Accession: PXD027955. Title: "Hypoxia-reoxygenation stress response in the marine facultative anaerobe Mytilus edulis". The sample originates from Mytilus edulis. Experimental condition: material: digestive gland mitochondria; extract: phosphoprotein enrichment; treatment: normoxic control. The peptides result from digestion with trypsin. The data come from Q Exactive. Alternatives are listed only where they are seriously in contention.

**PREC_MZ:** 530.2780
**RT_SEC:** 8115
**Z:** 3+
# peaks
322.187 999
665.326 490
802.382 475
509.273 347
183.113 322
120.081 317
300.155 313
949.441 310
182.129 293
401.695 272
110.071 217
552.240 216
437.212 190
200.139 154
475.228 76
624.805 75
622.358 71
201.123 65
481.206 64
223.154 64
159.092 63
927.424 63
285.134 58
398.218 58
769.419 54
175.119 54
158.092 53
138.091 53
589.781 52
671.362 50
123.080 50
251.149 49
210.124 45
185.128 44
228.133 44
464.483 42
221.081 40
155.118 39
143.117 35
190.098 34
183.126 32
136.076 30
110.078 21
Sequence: QVLADIFHLDDFR
Confidence in the match: near certain
Other possibilities: none in contention
Calculated mass: 1587.8045 Da; Intensity explained: 80%; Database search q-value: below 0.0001
Identified fragments: {"immonium H": 110.071, "immonium F": 120.081, "y1-NH3": 158.092, "y1": 175.119, "internal-LA": 185.128, "a2": 200.139, "b2-H2O": 210.124, "internal-HL-CO": 223.154, "b2": 228.133, "internal-HL": 251.149, "internal-FH": 285.134, "internal-LAD": 300.155, "y2": 322.187, "internal-IFH": 398.218, "y6²⁺": 401.695, "y3": 437.212, "y7²⁺": 475.228, "internal-HLDD": 481.206, "b5-H2O": 509.273, "y4": 552.240, "b6-H2O": 622.358, "y10²⁺": 624.805, "y5": 665.326, "b7-H2O": 769.419, "y6": 802.382, "y7": 949.441}